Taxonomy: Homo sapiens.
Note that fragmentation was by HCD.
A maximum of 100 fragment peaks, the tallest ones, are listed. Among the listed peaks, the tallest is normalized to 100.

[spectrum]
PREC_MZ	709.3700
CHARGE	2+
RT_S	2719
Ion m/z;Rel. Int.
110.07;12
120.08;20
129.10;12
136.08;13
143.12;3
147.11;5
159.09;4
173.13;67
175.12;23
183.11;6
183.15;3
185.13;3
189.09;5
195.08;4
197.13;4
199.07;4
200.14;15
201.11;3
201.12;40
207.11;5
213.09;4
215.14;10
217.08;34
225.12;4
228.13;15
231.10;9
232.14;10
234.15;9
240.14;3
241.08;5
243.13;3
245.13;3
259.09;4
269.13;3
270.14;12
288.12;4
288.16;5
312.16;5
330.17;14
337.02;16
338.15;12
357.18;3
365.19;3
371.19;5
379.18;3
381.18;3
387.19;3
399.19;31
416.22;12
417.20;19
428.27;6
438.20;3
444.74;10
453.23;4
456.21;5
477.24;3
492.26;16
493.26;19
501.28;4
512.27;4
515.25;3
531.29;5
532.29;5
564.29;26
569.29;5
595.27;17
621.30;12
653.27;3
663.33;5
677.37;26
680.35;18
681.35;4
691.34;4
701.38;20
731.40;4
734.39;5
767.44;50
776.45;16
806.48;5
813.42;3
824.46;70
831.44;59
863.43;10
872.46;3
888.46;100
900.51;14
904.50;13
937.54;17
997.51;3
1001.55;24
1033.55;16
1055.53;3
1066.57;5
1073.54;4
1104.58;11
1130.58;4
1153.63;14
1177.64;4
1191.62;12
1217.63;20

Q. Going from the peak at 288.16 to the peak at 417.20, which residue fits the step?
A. The observed gap, 129.04, agrees with the residue mass of glutamate (E), 129.04.

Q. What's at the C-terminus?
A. Arginine, symbol R.

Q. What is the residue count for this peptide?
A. 13 amino acid residues.

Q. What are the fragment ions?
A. y1 175.12 | y2 232.14 | y3 379.18 | y4 492.26 | y5 621.30 | y6 734.39 | y7 831.44 | y7++ 416.22 | y8 888.46 | y8++ 444.74 | y9 1001.55 | y9++ 501.28 | y10 1130.58 | y11 1217.63 | b2 201.12 | b3 288.16 | b4 417.20 | y4-CH4SO 428.27 | y7-CH4SO 767.44 | y7-H2O 813.42 | y8-CH4SO 824.46 | y11-CH4SO 1153.63 | b2-H2O 183.11 | b3-H2O 270.14 | b4-H2O 399.19 | b5-H2O 512.27 | b6-H2O 569.29 | a2 173.13 | parent-CH4SO++ 677.37 | int. SE-CO 189.09 | int. SE-H2O 199.07 | int. EL-CO 215.14 | int. SE 217.08 | int. EL-H2O 225.12 | int. EL 243.13 | int. ISE-H2O 312.16 | int. ISE 330.17 | int. SELG 387.19

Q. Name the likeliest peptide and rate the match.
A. SISELGPLELM[Oxidation]GR
Estimated confidence: 90%

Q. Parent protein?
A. Synaptotagmin-12 (SYT12, Q8IV01), residues 106 to 118.

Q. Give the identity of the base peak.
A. m/z 888.46 represents y8, namely the last 8 residues (GPLELMGR), charge 1+.